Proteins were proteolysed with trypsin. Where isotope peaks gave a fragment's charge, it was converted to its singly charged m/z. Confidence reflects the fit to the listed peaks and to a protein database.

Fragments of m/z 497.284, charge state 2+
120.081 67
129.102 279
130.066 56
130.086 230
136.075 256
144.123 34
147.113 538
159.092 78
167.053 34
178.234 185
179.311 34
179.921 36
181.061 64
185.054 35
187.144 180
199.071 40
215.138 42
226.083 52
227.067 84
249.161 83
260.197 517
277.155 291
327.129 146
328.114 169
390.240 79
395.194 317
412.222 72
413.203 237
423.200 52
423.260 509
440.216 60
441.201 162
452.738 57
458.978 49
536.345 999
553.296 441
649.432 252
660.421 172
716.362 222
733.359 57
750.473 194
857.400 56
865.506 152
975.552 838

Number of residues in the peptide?
Length: 8 residues.

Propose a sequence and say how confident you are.
QDTILYLK (confidence 99%)

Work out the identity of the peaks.
129.102 (y1-H2O), 130.086 (y1-NH3), 136.075 (imm(Y)), 147.113 (y1), 187.144 (int TI-CO), 215.138 (int TI), 226.083 (b2-H2O), 227.067 (b2-NH3), 249.161 (int LY-CO), 260.197 (y2), 277.155 (int LY), 327.129 (b3-H2O), 328.114 (b3-NH3), 390.240 (int ILY), 423.260 (y3), 440.216 (b4-H2O), 441.201 (b4-NH3), 536.345 (y4), 553.296 (b5-H2O), 649.432 (y5), 716.362 (b6-H2O), 750.473 (y6), 865.506 (y7)